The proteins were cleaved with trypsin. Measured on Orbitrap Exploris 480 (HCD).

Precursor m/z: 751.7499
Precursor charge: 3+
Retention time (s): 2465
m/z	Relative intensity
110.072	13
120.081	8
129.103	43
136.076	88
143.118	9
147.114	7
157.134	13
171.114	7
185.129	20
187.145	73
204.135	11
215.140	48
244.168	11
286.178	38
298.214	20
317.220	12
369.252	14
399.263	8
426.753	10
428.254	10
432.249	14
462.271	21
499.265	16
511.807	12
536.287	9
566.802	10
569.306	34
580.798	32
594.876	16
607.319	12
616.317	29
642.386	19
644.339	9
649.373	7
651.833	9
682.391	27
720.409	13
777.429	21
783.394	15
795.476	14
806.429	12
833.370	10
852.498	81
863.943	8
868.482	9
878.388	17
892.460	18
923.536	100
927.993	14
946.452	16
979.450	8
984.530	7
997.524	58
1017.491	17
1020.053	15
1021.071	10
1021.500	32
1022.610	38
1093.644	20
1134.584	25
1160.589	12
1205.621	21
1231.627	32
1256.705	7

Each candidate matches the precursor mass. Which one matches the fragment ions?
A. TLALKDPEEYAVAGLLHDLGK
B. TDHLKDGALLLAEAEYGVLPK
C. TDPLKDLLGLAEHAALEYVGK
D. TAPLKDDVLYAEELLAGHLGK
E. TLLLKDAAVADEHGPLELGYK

A, which is TLALKDPEEYAVAGLLHDLGK. Matching b and y ions: 31 for A, 2 for B, 2 for C, 4 for D and 3 for E.

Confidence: 0.99
Peak annotations:
m/z 923.536: y9
m/z 136.076: imm. Y
m/z 852.498: y8
m/z 187.145: a2
m/z 997.524: b9
m/z 215.140: b2
m/z 129.103: y1-H2O
m/z 1022.610: y10
m/z 286.178: b3
m/z 569.306: y5
m/z 1231.627: b11
m/z 580.798: b10^2
m/z 616.317: b11^2
m/z 682.391: y6
m/z 462.271: y9^2
m/z 1093.644: y11
m/z 642.386: b6
m/z 499.265: b9^2
m/z 1020.053: y19^2
m/z 927.993: y17^2
m/z 432.249: y4
m/z 795.476: y7
m/z 110.072: imm. H
m/z 317.220: y3
m/z 1160.589: b10
m/z 511.807: y10^2
m/z 806.429: y15^2
m/z 204.135: y2
m/z 426.753: y8^2
m/z 428.254: internal-ALKD
m/z 143.118: internal-AV-CO
m/z 868.482: b8
m/z 399.263: b4
m/z 863.943: y16^2
m/z 984.530: y18^2
m/z 1256.705: y12
m/z 147.114: y1
m/z 171.114: internal-AV
Probably co-isolated: ALLALEDGFVLEGR (2+), giving b2 185.129, b3 298.214, b4 369.252, y6 720.409, y7 777.429, y8 892.460, y9 1021.500, y10 1134.584, y11 1205.621